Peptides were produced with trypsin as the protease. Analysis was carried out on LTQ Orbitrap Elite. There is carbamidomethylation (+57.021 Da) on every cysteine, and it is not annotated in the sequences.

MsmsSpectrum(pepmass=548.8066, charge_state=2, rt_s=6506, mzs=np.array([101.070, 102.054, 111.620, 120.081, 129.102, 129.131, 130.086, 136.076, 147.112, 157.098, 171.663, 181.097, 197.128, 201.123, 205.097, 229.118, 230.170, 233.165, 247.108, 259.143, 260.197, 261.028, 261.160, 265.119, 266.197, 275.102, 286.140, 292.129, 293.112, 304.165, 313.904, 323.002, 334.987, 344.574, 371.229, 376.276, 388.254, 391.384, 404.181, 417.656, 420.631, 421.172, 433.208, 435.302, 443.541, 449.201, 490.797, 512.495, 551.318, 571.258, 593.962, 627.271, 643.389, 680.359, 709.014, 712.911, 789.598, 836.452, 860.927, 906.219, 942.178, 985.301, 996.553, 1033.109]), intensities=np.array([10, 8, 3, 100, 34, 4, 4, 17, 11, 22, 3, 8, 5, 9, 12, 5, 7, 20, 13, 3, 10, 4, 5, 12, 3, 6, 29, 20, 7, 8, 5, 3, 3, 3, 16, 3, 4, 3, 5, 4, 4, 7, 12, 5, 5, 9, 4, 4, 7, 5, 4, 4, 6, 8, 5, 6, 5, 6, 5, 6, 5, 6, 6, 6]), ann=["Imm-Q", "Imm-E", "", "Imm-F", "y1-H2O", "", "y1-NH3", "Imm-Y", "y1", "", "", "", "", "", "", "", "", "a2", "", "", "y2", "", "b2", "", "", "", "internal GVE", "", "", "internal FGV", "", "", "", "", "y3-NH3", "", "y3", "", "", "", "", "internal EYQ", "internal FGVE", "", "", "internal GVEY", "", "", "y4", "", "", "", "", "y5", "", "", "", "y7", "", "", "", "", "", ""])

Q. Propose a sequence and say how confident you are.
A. IFGVEYQIK
Estimated probability: 99%